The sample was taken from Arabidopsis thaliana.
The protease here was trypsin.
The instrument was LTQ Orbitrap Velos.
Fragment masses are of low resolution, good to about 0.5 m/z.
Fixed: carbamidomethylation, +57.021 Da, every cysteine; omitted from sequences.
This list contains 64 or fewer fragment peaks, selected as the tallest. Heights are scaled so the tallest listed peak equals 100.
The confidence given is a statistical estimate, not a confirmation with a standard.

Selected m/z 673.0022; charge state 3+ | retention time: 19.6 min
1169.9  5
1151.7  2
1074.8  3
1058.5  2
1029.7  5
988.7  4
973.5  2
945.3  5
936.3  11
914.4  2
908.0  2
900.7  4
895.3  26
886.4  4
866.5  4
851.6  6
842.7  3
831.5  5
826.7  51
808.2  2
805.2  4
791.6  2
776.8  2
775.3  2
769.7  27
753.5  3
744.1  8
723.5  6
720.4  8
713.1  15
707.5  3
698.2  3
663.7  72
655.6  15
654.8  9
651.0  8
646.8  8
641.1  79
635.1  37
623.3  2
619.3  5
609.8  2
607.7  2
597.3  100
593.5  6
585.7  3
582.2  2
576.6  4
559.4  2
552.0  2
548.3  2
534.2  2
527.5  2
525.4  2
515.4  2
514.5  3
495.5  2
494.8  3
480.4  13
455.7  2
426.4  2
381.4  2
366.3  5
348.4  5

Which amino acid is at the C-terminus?
K, that is, lysine.

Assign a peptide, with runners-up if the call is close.
DIHNICIYHKQDVYAK (99%)

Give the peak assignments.
m/z 381.4: y3
m/z 723.5: y6
m/z 851.6: y7
m/z 988.7: y8
m/z 1151.7: y9
m/z 713.1: y11(2+)
m/z 826.7: y13(2+)
m/z 895.3: y14(2+)
m/z 597.3: y14(3+)
m/z 635.1: y15(3+)
m/z 366.3: b3
m/z 593.5: b5
m/z 753.5: b6
m/z 866.5: b7
m/z 1029.7: b8
m/z 900.7: b14(2+)
m/z 936.3: b15(2+)
m/z 480.4: y4 or b4
m/z 769.7: y12(2+) or b12(2+)

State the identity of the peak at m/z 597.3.
Ion: y14(3+). m/z: 597.3. Corresponds to the last 14 residues (HNICIYHKQDVYAK), charge 3+.

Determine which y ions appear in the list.
y3, y6, y7, y8, y9, y11, y13, y14 and y15.

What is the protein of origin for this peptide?
Uncharacterized protein F17J6.9 (F17J6.9, Q9C6Q0), residues 337 to 352; it is shared, with other genes numbering 9.